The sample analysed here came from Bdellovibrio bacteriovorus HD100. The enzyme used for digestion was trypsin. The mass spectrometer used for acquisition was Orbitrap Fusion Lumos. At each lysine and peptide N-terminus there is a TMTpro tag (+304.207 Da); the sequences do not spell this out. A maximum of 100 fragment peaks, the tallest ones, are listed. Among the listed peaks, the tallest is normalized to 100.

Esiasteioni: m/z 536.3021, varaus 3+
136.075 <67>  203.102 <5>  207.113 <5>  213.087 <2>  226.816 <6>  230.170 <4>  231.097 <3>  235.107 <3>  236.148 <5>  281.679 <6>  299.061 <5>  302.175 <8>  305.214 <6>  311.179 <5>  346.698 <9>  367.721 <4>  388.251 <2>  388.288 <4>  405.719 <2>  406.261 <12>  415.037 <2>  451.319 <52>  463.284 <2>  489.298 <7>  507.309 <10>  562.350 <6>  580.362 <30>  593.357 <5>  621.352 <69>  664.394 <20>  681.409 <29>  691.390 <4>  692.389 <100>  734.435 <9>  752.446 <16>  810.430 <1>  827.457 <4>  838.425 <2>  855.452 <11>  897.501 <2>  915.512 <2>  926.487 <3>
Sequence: TTNAYATEK
P(correct): 99%
Not ruled out: none in contention
Modified residues: only the fixed ones | Elemental formula: C58[13C]14H117N13[15N]4O23 | Error: -0.9 ppm | Explained intensity: 89% | Source protein: DNA gyrase subunit B (gyrB, Q6MRR8) | Taxon: Bdellovibrio bacteriovorus | Observed mass: 1605.884 Da | Order not fixed by the main ion series: none
What each peak is:
m/z 136.08: immonium Y
m/z 203.10: internal-TE-CO
m/z 207.11: internal-AY-CO
m/z 213.09: internal-TE-H2O
m/z 231.10: internal-TE
m/z 235.11: internal-AY
m/z 281.68: y2-H2O²⁺
m/z 305.21: whole tag
m/z 367.72: y4-H2O²⁺
m/z 406.26: b1
m/z 451.32: y1
m/z 489.30: b2-H2O
m/z 507.31: b2
m/z 562.35: y2-H2O
m/z 580.36: y2
m/z 593.36: a3
m/z 621.35: b3
m/z 664.39: a4
m/z 681.41: y3
m/z 692.39: b4
m/z 734.44: y4-H2O
m/z 752.45: y4
m/z 827.46: a5
m/z 838.43: b5-NH3
m/z 855.45: b5
m/z 897.50: y5-H2O
m/z 915.51: y5
m/z 926.49: b6